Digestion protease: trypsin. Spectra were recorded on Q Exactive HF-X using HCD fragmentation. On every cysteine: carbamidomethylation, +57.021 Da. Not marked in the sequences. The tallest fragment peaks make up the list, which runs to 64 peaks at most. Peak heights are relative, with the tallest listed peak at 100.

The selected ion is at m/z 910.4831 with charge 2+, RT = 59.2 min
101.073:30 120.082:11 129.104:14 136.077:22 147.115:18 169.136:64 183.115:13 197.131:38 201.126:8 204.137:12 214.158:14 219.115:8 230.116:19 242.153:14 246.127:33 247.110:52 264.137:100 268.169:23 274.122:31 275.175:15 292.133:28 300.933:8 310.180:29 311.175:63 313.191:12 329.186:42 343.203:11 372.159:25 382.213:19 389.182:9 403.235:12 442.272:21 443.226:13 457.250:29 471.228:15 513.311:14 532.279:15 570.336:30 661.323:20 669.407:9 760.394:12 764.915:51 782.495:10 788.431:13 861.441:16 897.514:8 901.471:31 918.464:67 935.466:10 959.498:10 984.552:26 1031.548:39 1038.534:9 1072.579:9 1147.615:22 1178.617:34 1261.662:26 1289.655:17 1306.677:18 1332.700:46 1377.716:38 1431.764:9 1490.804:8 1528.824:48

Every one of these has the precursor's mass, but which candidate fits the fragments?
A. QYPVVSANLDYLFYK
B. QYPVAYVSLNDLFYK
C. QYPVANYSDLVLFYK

Final answer: C, QYPVANYSDLVLFYK. A count of matched b and y ions gives 10 for A, 11 for B and 16 for C.

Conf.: 99%
Fragment matches: 147.115 [y1] | 310.180 [y2] | 457.250 [y3] | 570.336 [y4] | 669.407 [y5] | 782.495 [y6] | 897.514 [y7] | 984.552 [y8] | 1147.615 [y9] | 1261.662 [y10] | 1332.700 [y11] | 1431.764 [y12] | 1528.824 [y13] | 764.915 [y13²⁺] | 292.133 [b2] | 389.182 [b3] | 129.104 [y1-H2O] | 274.122 [b2-H2O] | 372.159 [b3-NH3] | 471.228 [b4-NH3] | 101.073 [a1] | 264.137 [a2] | 901.471 [precursor-H2O²⁺] | 169.136 [PV-CO internal] | 197.131 [PV internal] | 268.169 [PVA internal] | 382.213 [PVAN internal] | 120.082 [Imm-F] | 136.077 [Imm-Y]
Another precursor seems to contribute: VTQIAQFLGTVEEQAGK, charge 2, m/z 909.99; its peaks: 201.126 [b2] | 204.137 [y2] | 275.175 [y3] | 329.186 [b3] | 403.235 [y4] | 442.272 [b4] | 513.311 [b5] | 532.279 [y5] | 661.323 [y6] | 760.394 [y7] | 861.441 [y8] | 918.464 [y9] | 1031.548 [y10] | 1178.617 [y11] | 1306.677 [y12] | 1377.716 [y13] | 1490.804 [y14]